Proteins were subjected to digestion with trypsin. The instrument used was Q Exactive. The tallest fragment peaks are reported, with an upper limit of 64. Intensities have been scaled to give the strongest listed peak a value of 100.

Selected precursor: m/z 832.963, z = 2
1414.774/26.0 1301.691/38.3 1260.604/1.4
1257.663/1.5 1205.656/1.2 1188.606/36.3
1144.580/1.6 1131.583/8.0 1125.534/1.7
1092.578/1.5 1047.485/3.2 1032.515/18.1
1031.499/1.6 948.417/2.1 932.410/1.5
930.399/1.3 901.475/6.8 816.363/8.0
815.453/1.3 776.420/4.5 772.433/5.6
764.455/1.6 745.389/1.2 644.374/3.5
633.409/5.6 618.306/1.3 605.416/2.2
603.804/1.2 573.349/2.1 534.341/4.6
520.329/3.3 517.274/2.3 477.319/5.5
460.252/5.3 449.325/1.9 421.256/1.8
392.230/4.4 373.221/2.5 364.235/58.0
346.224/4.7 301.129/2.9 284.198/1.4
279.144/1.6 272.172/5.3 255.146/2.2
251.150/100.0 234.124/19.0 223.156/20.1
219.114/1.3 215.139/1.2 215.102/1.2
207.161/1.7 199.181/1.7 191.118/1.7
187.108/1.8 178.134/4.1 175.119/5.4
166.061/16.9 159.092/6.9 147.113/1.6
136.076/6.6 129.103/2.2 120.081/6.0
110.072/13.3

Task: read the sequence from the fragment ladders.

With m/z 832.963 and charge 2+, the precursor has a neutral mass of 1663.911 Da.

y series, C-terminal residue first, counted from water plus a proton (19.018):
y1 175.119: +156.101 = R
y2 272.172: +97.053 = P
y3 373.221: +101.049 = T
y4 460.252: +87.031 = S
y6 644.374: +184.122 = a gap, perhaps A + L/I
y7 772.433: +128.059 = Q
y8 901.475: +129.042 = E
y9 1032.515: +131.040 = M
y10 1131.583: +99.068 = V
y11 1188.606: +57.023 = G
y12 1301.691: +113.085 = L/I
y13 1414.774: +113.083 = L/I
Mass difference, last y ion to MH+: 250.14 = a gap, perhaps H + L/I

b-ion series, N-terminus onward, starting at 1.007 (a proton):
b2 251.150: +250.143 = a gap, perhaps H + L/I
b3 364.235: +113.085 = L/I
b4 477.319: +113.084 = L/I
b5 534.341: +57.022 = G
b6 633.409: +99.068 = V
b7 764.455: +131.046 = M

Result: (250.143 Da)LLGVMEQ(184.122 Da)STPR, incomplete where a mass is shown. I and L are not distinguished.

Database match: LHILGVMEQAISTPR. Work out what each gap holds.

250.143 Da is LH, whose residues add up to 250.143.
184.122 Da is AI, whose residues add up to 184.121.
Calculated mass 1663.908 Da; observed 1663.911 Da.

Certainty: 99%
Identified fragments: 110.07: imm. H | 175.12: y1 | 223.16: a2 | 251.15: b2 | 255.15: y2-NH3 | 272.17: y2 | 284.20: int ILG | 346.22: b3-H2O | 364.24: b3 | 373.22: y3 | 421.26: int HILG | 449.33: a4 | 460.25: y4 | 477.32: b4 | 534.34: b5 | 605.42: a6 | 633.41: b6 | 644.37: y6 | 764.46: b7 | 772.43: y7 | 776.42: y14²⁺ | 901.48: y8 | 1032.52: y9 | 1131.58: y10 | 1188.61: y11 | 1301.69: y12 | 1414.77: y13